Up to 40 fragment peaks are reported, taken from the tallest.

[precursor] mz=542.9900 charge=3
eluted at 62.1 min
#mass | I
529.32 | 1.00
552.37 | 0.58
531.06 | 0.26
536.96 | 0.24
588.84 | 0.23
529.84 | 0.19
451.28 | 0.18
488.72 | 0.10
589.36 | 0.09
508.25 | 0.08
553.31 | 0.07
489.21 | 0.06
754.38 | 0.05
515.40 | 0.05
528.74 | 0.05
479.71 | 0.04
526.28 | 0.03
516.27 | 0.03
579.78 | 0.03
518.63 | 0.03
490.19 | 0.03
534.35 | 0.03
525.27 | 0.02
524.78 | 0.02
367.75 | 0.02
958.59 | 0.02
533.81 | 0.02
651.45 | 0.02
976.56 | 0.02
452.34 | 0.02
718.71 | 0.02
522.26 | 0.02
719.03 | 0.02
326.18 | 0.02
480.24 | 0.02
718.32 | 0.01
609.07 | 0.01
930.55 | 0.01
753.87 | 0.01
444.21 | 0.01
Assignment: [TMTpro]-ALVDGDTVTK[TMTpro] [99%]
Intensity explained: 69%; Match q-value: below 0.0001; Order not fixed by the main ion series: A1-T7
Identified fragments: 451.28: y1, 452.34: y1 isotope, 479.71: b7-H2O++, 488.72: b7++, 529.32: b8-H2O++, 534.35: y2-H2O, 536.96: parent-H2O+++, 552.37: y2, 553.31: y2 isotope, 579.78: b9-H2O++, 588.84: b9++, 651.45: y3, 958.59: b7-H2O, 976.56: b7

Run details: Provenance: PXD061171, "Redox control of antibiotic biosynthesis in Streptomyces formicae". Organism: Streptomyces formicae. Sample details: material: whole-cell biomass; medium: SFM agar; time: 5 days growth. The enzyme used for digestion was trypsin. Mass spectrometer: Orbitrap Eclipse. Fragmentation method: CID. The fragment scans are low resolution (about ±0.5 m/z).